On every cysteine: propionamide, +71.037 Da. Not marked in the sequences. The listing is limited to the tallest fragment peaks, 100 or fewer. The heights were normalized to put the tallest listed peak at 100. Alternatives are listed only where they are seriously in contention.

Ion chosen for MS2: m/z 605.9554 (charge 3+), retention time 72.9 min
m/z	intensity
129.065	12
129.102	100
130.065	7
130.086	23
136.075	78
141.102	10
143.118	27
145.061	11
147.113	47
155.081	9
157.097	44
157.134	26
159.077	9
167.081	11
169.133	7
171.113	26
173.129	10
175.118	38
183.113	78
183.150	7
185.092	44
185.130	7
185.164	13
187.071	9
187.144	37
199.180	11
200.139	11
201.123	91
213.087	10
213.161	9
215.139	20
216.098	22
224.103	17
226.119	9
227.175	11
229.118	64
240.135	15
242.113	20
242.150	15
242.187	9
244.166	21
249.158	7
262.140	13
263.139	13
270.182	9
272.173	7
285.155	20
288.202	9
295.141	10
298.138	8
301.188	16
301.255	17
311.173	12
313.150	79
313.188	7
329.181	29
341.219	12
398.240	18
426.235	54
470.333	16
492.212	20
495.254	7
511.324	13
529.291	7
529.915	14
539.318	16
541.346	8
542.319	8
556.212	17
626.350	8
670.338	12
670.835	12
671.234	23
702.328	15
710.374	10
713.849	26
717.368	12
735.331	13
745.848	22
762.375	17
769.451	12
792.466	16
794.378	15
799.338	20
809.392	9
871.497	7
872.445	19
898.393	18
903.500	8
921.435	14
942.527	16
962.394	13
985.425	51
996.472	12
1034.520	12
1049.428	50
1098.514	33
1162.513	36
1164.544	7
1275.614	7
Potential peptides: {"LDPSGAILSYKDM[Oxidation]M[Oxidation]DK": 0.99}
Mods: oxidation on M13 and oxidation on M14
Chemical formula: C77H126N18O28S2
Mass error: +0.7 ppm
Backbone bonds with an ion: 11 of 15
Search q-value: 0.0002
Neutral mass: 1814.844 Da
Stretches of unproven order: L1-D2, G5-I7
Assigned peaks:
mz,ion
129.102,y1-H2O
130.086,y1-NH3
136.075,imm. Y
147.113,y1
201.123,a2
216.098,int SGA
224.103,int PSG-H2O
229.118,b2
242.113,int PSG
242.150,int GAI
262.140,y2
313.150,int PSGA
329.181,int SGAI
426.235,int PSGAI
492.212,y4-CH4SO
529.915,y14+++
539.318,int PSGAIL
556.212,y4
671.234,y5
702.328,y12++
713.849,y13-CH4SO++
735.331,y6-CH4SO
745.848,y13++
762.375,y14-CH4SO++
794.378,y14++
799.338,y6
898.393,y7-CH4SO
962.394,y7
985.425,y8-CH4SO
1049.428,y8
1098.514,y9-CH4SO
1162.513,y9

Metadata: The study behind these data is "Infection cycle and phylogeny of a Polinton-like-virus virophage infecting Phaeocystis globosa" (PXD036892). The study isolates and characterises a virophage (PgVV-14T) that co-infects the alga Phaeocystis globosa together with the giant virus PgV-14T. Proteomics was done on purified viral particles, a virophage-only lysate, and infected versus control cells at early, middle and late infection (4, 6 and 8 h). Sample conditions: method: Q Exactive HF. Proteolytic enzyme: trypsin. The peptide ions were fragmented by HCD.